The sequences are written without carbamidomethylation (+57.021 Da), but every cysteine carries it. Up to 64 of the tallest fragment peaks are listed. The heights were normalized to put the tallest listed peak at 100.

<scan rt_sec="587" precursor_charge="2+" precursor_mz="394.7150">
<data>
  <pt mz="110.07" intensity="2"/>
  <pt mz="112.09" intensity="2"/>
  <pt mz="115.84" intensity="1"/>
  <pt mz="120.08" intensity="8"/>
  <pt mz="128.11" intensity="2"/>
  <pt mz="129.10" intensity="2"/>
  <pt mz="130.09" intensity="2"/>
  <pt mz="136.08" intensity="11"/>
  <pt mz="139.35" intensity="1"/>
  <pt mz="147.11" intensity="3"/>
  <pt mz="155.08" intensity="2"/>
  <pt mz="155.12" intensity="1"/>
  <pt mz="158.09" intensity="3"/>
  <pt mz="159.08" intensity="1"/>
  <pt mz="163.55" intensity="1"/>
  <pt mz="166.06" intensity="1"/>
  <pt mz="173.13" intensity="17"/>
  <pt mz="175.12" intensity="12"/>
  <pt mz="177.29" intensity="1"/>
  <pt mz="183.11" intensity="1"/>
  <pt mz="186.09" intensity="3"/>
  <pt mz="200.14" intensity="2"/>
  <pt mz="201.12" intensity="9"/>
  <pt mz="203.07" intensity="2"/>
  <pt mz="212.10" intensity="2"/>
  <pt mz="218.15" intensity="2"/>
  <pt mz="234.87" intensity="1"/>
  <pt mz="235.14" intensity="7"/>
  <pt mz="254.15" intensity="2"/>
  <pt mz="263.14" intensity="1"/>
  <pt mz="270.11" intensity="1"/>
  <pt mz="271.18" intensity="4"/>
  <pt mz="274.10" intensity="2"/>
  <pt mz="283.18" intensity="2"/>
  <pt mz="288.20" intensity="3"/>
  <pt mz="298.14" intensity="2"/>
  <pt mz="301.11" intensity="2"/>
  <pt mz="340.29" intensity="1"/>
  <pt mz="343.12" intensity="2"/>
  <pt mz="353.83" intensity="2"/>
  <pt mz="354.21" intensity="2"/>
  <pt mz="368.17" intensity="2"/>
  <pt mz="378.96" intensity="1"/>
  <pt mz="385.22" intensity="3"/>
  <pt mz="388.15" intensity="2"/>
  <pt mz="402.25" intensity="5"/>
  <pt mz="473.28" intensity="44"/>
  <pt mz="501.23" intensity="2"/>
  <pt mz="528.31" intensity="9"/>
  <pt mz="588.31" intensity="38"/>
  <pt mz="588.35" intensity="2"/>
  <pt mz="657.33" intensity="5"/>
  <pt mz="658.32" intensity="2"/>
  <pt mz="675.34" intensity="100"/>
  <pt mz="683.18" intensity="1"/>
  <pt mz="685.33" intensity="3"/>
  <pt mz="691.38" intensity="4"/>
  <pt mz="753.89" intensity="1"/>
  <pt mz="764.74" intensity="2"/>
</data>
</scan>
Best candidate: ISDANLR
Conf.: 99%
Next best: none
PTMs: none
Formula: C32H57N11O12
Calculated monoisotopic mass: 787.4188 Da
Precursor mass error: -4.3 ppm
Matched intensity: 74%
Backbone bonds with an ion: 6 of 6
Neutral mass: 787.415 Da
Order not shown by the fragments: none
Fragment assignments: 112.09 R-NH3 immonium | 158.09 y1-NH3 | 173.13 a2 | 175.12 y1 | 183.11 b2-H2O | 186.09 int. AN | 201.12 b2 | 203.07 int. SD | 271.18 y2-NH3 | 274.10 int. SDA | 288.20 y2 | 298.14 b3-H2O | 301.11 int. DAN | 385.22 y3-NH3 | 388.15 int. SDAN | 402.25 y3 | 473.28 y4 | 501.23 b5 | 588.31 y5 | 657.33 y6-H2O | 658.32 y6-NH3 | 675.34 y6

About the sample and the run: Proteins were proteolysed with trypsin. MS used: Q Exactive.